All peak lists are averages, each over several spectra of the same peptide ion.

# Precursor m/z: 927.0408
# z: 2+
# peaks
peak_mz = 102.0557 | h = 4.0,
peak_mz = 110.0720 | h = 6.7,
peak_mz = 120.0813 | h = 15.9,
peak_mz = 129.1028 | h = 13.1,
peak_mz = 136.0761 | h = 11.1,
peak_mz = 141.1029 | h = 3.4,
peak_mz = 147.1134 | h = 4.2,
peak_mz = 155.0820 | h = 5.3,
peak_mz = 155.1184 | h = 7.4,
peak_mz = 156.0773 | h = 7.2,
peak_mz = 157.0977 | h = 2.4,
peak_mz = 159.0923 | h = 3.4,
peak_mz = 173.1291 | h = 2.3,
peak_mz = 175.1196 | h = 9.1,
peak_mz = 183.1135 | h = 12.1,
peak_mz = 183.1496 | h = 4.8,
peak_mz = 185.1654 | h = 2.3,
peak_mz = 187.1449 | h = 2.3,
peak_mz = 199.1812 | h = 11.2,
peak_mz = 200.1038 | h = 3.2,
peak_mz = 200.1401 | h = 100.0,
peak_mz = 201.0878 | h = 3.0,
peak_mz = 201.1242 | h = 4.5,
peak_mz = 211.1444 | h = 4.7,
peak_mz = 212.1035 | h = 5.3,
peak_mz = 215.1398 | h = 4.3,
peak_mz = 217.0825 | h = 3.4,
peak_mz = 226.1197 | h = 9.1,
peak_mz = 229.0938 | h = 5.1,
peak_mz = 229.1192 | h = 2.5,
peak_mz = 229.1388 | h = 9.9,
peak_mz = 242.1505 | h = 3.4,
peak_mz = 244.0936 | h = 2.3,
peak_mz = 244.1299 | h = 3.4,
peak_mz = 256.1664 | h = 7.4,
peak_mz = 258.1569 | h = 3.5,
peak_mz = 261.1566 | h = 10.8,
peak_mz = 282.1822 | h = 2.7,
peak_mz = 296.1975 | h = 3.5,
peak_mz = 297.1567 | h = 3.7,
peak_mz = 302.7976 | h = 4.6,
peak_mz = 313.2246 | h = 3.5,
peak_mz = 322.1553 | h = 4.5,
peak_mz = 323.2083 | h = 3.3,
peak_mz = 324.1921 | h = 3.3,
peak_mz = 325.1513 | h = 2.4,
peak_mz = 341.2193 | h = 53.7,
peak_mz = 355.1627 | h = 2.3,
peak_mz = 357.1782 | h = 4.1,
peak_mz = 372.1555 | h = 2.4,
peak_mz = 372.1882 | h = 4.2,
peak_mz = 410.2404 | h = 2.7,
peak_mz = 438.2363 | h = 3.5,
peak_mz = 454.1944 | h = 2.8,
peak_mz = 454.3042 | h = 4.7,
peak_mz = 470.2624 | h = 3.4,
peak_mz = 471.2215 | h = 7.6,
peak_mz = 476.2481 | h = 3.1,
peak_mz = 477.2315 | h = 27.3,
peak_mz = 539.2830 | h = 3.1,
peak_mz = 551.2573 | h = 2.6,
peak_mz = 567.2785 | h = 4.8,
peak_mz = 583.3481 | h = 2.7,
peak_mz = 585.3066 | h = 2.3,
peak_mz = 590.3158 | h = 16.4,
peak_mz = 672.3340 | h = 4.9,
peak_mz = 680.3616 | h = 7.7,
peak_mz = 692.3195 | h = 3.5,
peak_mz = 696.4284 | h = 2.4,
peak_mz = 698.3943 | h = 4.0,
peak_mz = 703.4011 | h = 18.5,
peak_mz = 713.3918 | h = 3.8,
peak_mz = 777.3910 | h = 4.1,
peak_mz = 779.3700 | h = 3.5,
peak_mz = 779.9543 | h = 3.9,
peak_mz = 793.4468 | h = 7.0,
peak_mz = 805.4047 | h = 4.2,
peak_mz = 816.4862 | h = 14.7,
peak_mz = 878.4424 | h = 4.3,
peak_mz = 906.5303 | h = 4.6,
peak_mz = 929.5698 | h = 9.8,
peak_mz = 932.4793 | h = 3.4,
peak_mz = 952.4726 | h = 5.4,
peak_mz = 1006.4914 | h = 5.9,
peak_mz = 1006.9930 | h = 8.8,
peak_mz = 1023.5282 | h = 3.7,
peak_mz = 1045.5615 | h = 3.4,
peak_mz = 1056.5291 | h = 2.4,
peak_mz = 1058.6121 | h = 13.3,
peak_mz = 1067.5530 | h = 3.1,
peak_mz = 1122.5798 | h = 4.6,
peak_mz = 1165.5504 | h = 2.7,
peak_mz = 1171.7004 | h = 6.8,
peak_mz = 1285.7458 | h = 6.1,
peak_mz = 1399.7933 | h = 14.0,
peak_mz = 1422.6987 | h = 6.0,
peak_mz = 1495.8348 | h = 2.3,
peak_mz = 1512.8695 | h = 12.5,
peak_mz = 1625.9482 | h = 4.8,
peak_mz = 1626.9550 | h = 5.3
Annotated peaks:
147.1134: y1 +K
261.1566: y2 +N
477.2315: y4 +SE
590.3158: y5 +L
703.4011: y6 +L
816.4862: y7 +I
929.5698: y8 +I
1058.6121: y9 +E
1171.7004: y10 +L
1285.7458: y11 +N
1399.7933: y12 +N
1512.8695: y13 +I
1625.9482: y14 +I
341.2193: b3 +NII
454.3042: b4 +I
129.1028: y1-H2O
244.1299: y2-NH3
372.1882: y3-H2O
1495.8348: y13-NH3
323.2083: b3-H2O
324.1921: b3-NH3
200.1401: a2
313.2246: a3
173.1291: int(LS-CO)
183.1135: int(LS-H2O)
201.1242: int(LS)
217.0825: int(SE)
229.0938: int(NN)
244.0936: int(EN)
357.1782: int(NLE)
470.2624: int(NLEI)
471.2215: int(NNLE)
102.0557: Imm-E
1626.9550: y14 iso1
Rank 1: NIIINNLEIILLSENK
Posterior probability: 99%
Modifications: none; Monoisotopic mass: 1852.0670 Da; Intensity explained: 57%; Bonds covered: 13 of 15; Stretches of unproven order: N1-I2, S13-E14

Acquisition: Taxonomy: Escherichia coli. Fragmentation was done with HCD.